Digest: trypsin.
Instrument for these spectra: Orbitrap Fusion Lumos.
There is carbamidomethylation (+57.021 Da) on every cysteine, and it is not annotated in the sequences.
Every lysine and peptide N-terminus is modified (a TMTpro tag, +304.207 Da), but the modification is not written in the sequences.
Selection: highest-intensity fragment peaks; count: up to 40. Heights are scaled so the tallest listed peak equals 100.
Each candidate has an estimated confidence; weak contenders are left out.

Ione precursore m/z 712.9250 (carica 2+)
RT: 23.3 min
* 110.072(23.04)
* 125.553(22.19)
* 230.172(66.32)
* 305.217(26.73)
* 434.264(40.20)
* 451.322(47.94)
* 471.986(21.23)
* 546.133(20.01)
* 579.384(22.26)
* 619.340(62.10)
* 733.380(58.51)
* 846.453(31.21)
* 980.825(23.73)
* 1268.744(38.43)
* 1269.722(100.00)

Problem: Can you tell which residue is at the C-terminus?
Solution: Lysine, i.e. K.

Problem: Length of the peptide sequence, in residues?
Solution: 7 residues in total.

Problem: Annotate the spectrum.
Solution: b3 619.34; b4 733.38; y1 451.32; b1 434.26; b5 846.45; cleaved tag 305.22; y2 579.38

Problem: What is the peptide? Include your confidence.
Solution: EGQNLQK
Confidence in the match: 98%